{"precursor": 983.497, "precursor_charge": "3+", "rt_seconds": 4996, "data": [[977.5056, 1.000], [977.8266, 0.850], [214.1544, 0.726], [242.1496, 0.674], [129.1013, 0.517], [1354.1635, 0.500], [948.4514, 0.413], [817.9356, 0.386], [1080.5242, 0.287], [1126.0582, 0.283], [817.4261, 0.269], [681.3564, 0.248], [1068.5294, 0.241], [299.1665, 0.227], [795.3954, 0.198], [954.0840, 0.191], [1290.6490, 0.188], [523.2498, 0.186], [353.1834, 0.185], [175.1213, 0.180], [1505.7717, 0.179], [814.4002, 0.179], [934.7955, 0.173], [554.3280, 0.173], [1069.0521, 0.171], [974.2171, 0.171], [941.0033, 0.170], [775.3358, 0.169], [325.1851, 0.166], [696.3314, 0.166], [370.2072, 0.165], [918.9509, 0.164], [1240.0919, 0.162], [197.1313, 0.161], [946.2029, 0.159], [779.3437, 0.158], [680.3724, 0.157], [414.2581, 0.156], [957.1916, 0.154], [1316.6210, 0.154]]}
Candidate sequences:
- QLGATNLDGC[Carbamidomethyl]VSVKPSQIGLDVSDTAFR, probability 90%
Modified residues: carbamidomethylation on C10
Calculated mass: 2947.4709 Da
Explained intensity: 62%
Backbone bonds with an ion: 12 of 27
Protein's organism: Haloferax mediterranei
Observed mass: 2947.469 Da
Residues whose order the peaks leave open: Q1-L2, T5-L7, G9-V13, P15-S16, Q17-I18, G19-D21, S23-F27
Identified fragments: y1 175.1213, y6 696.3314, y7 795.3954, y10 1080.5242, y14 1505.7717, y15^2 817.4261, y20^2 1068.5294, y21^2 1126.0582, y26^2 1354.1635, b2 242.1496, b3 299.1665, b4 370.2072, b16^2 814.4002, b4-17 353.1834, b7-18 680.3724, b7-17 681.3564, b21-17^2 1069.0521, a2 214.1544, prec-18^3 977.5056, prec-17^3 977.8266

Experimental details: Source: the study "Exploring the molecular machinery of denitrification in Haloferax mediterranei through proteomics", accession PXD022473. Sample source (organism): Haloferax mediterranei ATCC 33500. Experimental condition: strain: R-4 (ATCC 33500); material: membrane fraction (detergent micelles); genotype: wild type; treatment: anaerobic with 50 mM nitrate (denitrifying); time: 6 days anaerobic incubation; medium: 20% salt water with 0.5% yeast extract; extract: Triton X-100 solubilised membrane proteins; method: reversed-phase peptide LC, positive ESI QTOF, Auto MS/MS. Enzyme used for proteolysis: trypsin. These are CID spectra.